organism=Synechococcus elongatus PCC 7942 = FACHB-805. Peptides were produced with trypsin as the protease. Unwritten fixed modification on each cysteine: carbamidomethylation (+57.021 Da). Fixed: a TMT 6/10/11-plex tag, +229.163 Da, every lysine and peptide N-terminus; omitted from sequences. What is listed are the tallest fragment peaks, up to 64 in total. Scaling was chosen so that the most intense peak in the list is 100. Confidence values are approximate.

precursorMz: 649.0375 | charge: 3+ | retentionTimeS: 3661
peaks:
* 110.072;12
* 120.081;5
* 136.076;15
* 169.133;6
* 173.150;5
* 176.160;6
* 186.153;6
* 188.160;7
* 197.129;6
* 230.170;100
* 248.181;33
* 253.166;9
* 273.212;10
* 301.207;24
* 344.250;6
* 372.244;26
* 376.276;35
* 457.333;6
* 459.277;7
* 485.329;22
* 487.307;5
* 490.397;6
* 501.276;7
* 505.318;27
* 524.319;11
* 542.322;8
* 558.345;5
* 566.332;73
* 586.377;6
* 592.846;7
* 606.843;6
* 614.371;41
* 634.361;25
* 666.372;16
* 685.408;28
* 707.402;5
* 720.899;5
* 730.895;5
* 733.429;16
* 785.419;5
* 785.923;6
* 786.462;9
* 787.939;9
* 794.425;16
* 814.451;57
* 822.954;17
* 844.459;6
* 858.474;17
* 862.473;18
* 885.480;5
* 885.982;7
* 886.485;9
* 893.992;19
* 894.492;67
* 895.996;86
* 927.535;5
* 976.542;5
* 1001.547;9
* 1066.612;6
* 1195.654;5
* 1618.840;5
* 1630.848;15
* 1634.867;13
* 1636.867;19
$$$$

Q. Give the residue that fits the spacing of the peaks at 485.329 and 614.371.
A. The residue mass of glutamate (E) is 129.043, which matches the gap of 129.042.

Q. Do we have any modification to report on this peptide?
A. No, none to report.

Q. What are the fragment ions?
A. 230.170 [whole tag] | 253.166 [y2 2+] | 273.212 [a1] | 301.207 [b1] | 344.250 [a2] | 372.244 [b2] | 376.276 [y1] | 457.333 [a3] | 485.329 [b3] | 487.307 [y2-H2O] | 501.276 [y6-NH3 2+] | 505.318 [y2] | 542.322 [b8 2+] | 566.332 [y7 2+] | 586.377 [a4] | 606.843 [b9 2+] | 614.371 [b4] | 634.361 [y3] | 666.372 [y9 2+] | 685.408 [b5] | 720.899 [b11 2+] | 730.895 [y10 2+] | 733.429 [y4] | 785.419 [b12 2+] | 785.923 [b12 2+ iso1] | 814.451 [b6] | 822.954 [y12 2+] | 844.459 [y5-H2O] | 862.473 [y5] | 927.535 [b7] | 1001.547 [y6-NH3] | 1066.612 [b8-NH3] | 1195.654 [b9-NH3]

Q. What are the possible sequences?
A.
- AAIEAEIREVEEK	99%